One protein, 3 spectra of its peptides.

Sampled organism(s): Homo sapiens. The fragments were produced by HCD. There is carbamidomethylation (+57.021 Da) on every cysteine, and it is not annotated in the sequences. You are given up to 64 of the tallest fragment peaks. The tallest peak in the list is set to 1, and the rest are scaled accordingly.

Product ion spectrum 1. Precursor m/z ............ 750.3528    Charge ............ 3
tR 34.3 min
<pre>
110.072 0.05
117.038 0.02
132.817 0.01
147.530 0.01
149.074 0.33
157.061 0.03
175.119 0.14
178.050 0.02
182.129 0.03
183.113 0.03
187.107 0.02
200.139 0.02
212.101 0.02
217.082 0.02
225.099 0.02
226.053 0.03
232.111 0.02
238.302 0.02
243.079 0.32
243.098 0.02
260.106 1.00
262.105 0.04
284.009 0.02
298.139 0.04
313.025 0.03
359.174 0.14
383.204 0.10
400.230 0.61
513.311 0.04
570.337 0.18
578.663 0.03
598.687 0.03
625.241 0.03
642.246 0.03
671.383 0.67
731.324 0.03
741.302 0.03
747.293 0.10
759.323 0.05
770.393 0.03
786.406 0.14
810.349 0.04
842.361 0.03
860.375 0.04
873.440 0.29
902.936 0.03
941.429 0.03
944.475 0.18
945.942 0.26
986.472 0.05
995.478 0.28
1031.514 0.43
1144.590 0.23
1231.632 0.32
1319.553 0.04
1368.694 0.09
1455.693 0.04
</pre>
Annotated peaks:
260.106: b2+
671.383: y6+
400.230: y3+
1031.514: y10+
243.079: b2-NH3+
1231.632: y12+
873.440: y8+
995.478: y20++
945.942: y19++
1144.590: y11+
944.475: y9+
570.337: y5+
359.174: b3+
175.119: y1+
786.406: y7+
383.204: y3-NH3+
1368.694: y13+
986.472: y20-H2O++
110.072: H immonium
860.375: b18-NH3++
262.105: internal-SSS
513.311: y4+
1455.693: y14+
187.107: internal-VS
225.099: internal-SH
232.111: a2+
217.082: internal-DT
Hits: {"MQVSSSSSSHSLSASDTGLPQR": 0.99}

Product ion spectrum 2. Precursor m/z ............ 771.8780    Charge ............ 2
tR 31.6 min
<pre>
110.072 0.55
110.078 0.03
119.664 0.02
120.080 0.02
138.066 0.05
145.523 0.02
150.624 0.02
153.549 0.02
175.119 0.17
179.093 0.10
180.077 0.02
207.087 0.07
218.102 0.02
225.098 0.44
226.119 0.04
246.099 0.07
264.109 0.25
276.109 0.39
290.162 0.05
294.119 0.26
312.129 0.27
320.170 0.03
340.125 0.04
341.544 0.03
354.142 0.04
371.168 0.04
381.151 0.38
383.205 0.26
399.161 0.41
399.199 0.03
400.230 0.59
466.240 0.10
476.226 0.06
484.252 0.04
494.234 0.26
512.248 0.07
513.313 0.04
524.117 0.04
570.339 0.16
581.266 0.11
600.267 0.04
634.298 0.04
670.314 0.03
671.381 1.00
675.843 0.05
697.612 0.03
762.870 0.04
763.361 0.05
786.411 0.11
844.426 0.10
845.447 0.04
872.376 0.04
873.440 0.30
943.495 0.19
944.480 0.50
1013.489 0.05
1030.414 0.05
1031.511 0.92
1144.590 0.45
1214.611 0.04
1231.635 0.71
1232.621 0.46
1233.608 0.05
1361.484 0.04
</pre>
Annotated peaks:
671.381: y6+
1031.511: y10+
1231.635: y12+
400.230: y3+
110.072: H immonium
944.480: y9+
1144.590: y11+
225.098: internal-SH
399.161: b4+
381.151: b4-H2O+
873.440: y8+
312.129: b3+
494.234: b5-H2O+
294.119: b3-H2O+
383.205: y3-NH3+
175.119: y1+
570.339: y5+
581.266: b6-H2O+
786.411: y7+
512.248: b5+
207.087: internal-SH-H2O
1013.489: y10-H2O+
675.843: y13-H2O++
763.361: precursor-NH3++
762.870: precursor-H2O++
872.376: b9+
1214.611: y12-NH3+
484.252: a5+
513.313: y4+
226.119: internal-PQ
371.168: a4+
670.314: b7+
Hits: {"SSHSLSASDTGLPQR": 0.99}

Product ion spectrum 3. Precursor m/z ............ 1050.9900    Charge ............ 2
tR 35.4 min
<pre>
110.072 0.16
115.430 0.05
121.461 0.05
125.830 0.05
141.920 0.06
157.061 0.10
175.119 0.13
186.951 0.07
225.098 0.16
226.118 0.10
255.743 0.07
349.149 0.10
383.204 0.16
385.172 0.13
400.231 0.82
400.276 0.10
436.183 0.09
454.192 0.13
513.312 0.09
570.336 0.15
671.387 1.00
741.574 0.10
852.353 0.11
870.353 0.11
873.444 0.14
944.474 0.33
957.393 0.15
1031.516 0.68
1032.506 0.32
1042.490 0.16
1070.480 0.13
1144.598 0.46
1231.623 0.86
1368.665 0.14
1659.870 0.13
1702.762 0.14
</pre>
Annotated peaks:
671.387: y6+
1231.623: y12+
400.231: y3+
1031.516: y10+
1144.598: y11+
944.474: y9+
1042.490: precursor-NH3++
383.204: y3-NH3+
225.098: internal-SH
110.072: H immonium
957.393: b10+
570.336: y5+
873.444: y8+
175.119: y1+
1070.480: b11+
385.172: b4+
454.192: b5-H2O+
870.353: b9+
852.353: b9-H2O+
226.118: internal-PQ
513.312: y4+
Hits: {"[-17.0265]-QVSSSSSSHSLSASDTGLPQR": 0.99}

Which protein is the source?
3-phosphoinositide-dependent protein kinase 1 (PDPK1, O15530).

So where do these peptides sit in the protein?
MQVSSSSSSHSLSASDTGLPQR (386-407), QVSSSSSSHSLSASDTGLPQR (387-407), SSHSLSASDTGLPQR (393-407).

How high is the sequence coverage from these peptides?
Covered residues: 22/556 (4%).